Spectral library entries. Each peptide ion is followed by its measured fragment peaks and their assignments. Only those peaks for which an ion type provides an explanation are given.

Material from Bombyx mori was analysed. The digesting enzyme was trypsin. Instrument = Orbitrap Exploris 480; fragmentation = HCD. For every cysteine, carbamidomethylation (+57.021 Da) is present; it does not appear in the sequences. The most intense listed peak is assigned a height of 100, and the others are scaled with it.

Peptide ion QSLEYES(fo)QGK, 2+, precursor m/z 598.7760
```text
peak_mz=129.102 height=40 id=y1-H2O
peak_mz=130.086 height=17 id=y1-NH3
peak_mz=136.076 height=29 id=imm. Y
peak_mz=147.113 height=28 id=y1
peak_mz=173.128 height=15 id=int. SL-CO
peak_mz=186.124 height=18 id=y2-H2O
peak_mz=188.103 height=40 id=a2
peak_mz=198.087 height=71 id=b2-H2O
peak_mz=199.071 height=19 id=b2-NH3
peak_mz=201.123 height=11 id=int. SL
peak_mz=204.134 height=90 id=y2
peak_mz=215.138 height=11 id=int. LE-CO
peak_mz=216.098 height=50 id=b2
peak_mz=243.134 height=41 id=int. LE
peak_mz=244.093 height=17 id=int. S(fo)Q
peak_mz=265.118 height=11 id=int. EY-CO
peak_mz=275.103 height=9 id=int. EY-H2O
peak_mz=293.114 height=17 id=int. EY
peak_mz=311.172 height=30 id=b3-H2O
peak_mz=312.155 height=29 id=b3-NH3
peak_mz=314.183 height=28 id=y3-H2O
peak_mz=315.166 height=50 id=y3-NH3
peak_mz=329.182 height=15 id=b3
peak_mz=332.193 height=65 id=y3
peak_mz=429.212 height=14 id=y4-H2O
peak_mz=430.196 height=11 id=y4-NH3
peak_mz=440.215 height=39 id=b4-H2O
peak_mz=441.201 height=24 id=b4-NH3
peak_mz=447.220 height=100 id=y4
peak_mz=558.254 height=29 id=y5-H2O
peak_mz=576.265 height=57 id=y5
peak_mz=589.772 height=47 id=prec-H2O^2+
peak_mz=603.276 height=14 id=b5-H2O
peak_mz=721.315 height=10 id=y6-H2O
peak_mz=732.321 height=27 id=b6-H2O
peak_mz=739.328 height=99 id=y6
peak_mz=847.348 height=26 id=b7-H2O
peak_mz=850.361 height=33 id=y7-H2O
peak_mz=868.372 height=54 id=y7
peak_mz=975.409 height=8 id=b8-H2O
peak_mz=981.456 height=32 id=y8
peak_mz=1068.484 height=16 id=y9
```
How sure: 0.90

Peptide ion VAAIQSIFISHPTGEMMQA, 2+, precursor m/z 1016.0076
```text
peak_mz=171.113 height=47 id=b2
peak_mz=200.103 height=25 id=y2-H2O
peak_mz=201.087 height=24 id=y2-NH3
peak_mz=218.114 height=17 id=y2
peak_mz=242.150 height=100 id=b3
peak_mz=327.240 height=25 id=a4
peak_mz=329.183 height=8 id=int. IQS
peak_mz=355.235 height=15 id=b4
peak_mz=864.360 height=37 id=y8
peak_mz=1088.452 height=15 id=y10
peak_mz=1348.608 height=26 id=y12
peak_mz=1444.663 height=11 id=y13-NH3
peak_mz=1461.684 height=10 id=y13
peak_mz=1548.719 height=19 id=y14
peak_mz=1659.759 height=11 id=y15-NH3
```
How sure: 0.99